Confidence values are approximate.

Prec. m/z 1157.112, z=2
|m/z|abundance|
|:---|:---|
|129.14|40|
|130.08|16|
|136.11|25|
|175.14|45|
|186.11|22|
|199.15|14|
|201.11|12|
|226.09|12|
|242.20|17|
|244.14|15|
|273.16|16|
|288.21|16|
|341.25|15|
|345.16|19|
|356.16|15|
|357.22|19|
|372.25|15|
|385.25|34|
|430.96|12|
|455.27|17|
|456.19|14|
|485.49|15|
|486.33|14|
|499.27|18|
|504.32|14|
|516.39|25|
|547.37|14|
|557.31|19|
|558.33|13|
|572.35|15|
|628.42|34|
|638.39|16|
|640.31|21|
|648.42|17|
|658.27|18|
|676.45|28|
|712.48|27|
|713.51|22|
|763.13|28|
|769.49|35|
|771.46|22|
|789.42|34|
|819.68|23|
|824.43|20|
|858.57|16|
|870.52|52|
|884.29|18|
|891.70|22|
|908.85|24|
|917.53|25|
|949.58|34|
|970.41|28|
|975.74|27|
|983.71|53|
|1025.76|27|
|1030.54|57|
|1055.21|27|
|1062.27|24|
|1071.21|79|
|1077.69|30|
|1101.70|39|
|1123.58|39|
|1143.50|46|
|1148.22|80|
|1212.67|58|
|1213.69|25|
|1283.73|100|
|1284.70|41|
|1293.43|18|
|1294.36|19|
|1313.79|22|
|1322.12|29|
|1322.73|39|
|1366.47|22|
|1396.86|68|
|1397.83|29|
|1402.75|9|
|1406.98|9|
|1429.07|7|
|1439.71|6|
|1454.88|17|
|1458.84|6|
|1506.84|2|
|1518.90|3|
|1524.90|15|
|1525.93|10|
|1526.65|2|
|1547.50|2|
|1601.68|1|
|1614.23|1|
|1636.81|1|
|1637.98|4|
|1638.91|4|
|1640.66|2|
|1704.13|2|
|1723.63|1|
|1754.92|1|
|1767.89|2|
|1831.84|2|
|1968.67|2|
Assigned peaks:
- 175.14: y(1) +R
- 288.21: y(2) +I
- 385.25: y(3) +P
- 516.39: y(4) +M
- 712.48: y(6) +PV
- 769.49: y(7) +G
- 870.52: y(8) +T
- 983.71: y(9) +L
- 1212.67: y(11) +TQ
- 1283.73: y(12) +A
- 1396.86: y(13) +L
- 1524.90: y(14) +K
- 763.13: y(14)²⁺
- 1637.98: y(15) +L
- 819.68: y(15)²⁺
- 884.29: y(16)²⁺ +E
- 1071.21: y(20)²⁺
- 547.37: b(6)
- 789.42: b(8) +EL
- 917.53: b(9) +K
- 1030.54: b(10) +L
- 1101.70: b(11) +A
- 499.27: y(4)-NH3
- 1506.84: y(14)-H2O
- 1062.27: y(20)-H2O²⁺
- 242.20: b(3)-H2O
- 658.27: b(7)-H2O
- 771.46: b(8)-H2O
- 1526.65: b(15)-H2O
- 1148.22: p-H2O²⁺
- 1213.69: y(11) M+1
- 1284.70: y(12) M+1
- 1397.83: y(13) M+1
- 1525.93: y(14) M+1
- 1638.91: y(15) M+1
What it could be:
1. GDSSAEELKLATQLTGPVMPIR (0.99)
Chemical formula: C99H169N27O34S | Theoretical neutral mass: 2312.2046 Da | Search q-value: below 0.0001 | Taxon: Mus musculus | Precursor neutral mass: 2312.209 Da | Order taken from the database: G1-D2, S3-E6, T12-Q13, P17-V18

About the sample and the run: The biological material was derived from Mus musculus. The sample: strain: TX1072 female embryonic stem cell line or derived clone; material: embryonic stem cell nuclear extract; extract: anti-FLAG immunoprecipitation, on-bead digest. Digestion of the proteins employed trypsin. Instrument: Orbitrap Fusion; fragmentation: HCD. Expect fragment mass errors of up to 0.5 m/z.